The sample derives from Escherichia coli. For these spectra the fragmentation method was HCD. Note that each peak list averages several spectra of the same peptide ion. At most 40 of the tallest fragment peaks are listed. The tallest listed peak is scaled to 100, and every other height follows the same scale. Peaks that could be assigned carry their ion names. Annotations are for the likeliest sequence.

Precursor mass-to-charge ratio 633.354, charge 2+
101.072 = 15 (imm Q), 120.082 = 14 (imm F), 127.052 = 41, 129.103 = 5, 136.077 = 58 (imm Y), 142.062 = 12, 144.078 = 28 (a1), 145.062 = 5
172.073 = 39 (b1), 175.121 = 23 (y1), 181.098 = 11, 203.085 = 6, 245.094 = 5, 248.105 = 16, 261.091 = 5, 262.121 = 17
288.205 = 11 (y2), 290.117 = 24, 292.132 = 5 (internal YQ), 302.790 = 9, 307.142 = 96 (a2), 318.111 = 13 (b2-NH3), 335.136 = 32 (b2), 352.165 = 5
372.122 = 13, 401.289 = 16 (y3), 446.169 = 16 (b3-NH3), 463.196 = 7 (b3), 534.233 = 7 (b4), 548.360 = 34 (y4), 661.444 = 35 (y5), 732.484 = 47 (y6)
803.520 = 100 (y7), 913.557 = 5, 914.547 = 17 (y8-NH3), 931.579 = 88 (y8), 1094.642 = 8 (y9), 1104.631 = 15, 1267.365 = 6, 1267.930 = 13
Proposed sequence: (cam)-NYQAALFILR (confident, 99%)
Mods: carbamidomethylation on the N-terminus | Formula: C59H92N16O15 | Monoisotopic mass: 1264.6928 Da | Species: Escherichia coli | Order not fixed by the main ion series: none